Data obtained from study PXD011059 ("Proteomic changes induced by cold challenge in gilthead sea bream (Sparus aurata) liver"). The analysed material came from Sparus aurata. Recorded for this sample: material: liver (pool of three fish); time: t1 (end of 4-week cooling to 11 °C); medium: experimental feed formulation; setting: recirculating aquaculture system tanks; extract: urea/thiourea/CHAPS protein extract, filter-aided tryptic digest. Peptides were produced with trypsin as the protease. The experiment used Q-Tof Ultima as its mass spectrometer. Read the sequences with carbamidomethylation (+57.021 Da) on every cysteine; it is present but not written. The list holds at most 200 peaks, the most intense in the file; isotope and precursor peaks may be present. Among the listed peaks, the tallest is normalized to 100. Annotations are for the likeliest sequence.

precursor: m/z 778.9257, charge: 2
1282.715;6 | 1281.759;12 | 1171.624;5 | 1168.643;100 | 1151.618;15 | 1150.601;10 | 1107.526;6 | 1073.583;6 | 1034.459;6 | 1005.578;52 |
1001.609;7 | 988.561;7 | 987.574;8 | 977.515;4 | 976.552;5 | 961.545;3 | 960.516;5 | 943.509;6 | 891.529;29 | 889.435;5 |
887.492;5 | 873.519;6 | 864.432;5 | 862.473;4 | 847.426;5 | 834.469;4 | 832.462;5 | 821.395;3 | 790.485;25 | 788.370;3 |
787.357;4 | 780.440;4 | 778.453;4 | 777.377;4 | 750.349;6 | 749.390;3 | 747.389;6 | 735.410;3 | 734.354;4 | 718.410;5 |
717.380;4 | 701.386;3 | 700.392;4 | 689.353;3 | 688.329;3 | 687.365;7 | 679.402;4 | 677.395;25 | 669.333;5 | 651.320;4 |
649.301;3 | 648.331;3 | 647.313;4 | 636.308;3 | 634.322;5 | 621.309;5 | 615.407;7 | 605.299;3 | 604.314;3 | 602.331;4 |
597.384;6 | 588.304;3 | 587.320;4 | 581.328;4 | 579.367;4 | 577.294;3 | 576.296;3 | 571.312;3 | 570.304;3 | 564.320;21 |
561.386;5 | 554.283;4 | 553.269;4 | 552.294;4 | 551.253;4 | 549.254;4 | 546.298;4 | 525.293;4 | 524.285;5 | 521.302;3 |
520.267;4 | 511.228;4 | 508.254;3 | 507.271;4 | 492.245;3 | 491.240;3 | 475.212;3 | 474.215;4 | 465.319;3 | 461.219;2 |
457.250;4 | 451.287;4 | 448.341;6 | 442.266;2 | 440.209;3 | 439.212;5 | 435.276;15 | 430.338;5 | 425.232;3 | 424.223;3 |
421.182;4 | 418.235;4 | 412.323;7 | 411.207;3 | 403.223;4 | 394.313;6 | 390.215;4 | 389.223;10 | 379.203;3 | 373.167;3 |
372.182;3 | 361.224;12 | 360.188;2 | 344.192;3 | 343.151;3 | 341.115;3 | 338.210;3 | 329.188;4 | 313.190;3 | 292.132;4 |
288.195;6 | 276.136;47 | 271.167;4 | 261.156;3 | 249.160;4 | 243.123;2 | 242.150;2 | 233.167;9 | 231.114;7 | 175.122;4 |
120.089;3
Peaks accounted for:
- y1, 175.122
- b3, 276.136
- a4, 361.224
- b4, 389.223
- int(FIY), 424.223
- y3, 435.276
- int(NTLI), 442.266
- int(IYNT), 492.245
- y4-H2O, 546.298
- b5, 552.294
- y4, 564.320
- b6-H2O, 648.331
- b6-NH3, 649.301
- y5, 677.395
- b7-NH3, 750.349
- y6, 790.485
- y7-H2O, 873.519
- y7, 891.529
- y8-H2O, 987.574
- y8-NH3, 988.561
- y8, 1005.578
- y9-NH3, 1151.618
- y9, 1168.643
Candidates, best first:
  GAFIYNTLIEFIR (prob. 99%)
PTMs: none; Error: -1.9 ppm; Backbone bonds with an ion: 9 of 12; Precursor neutral mass: 1555.837 Da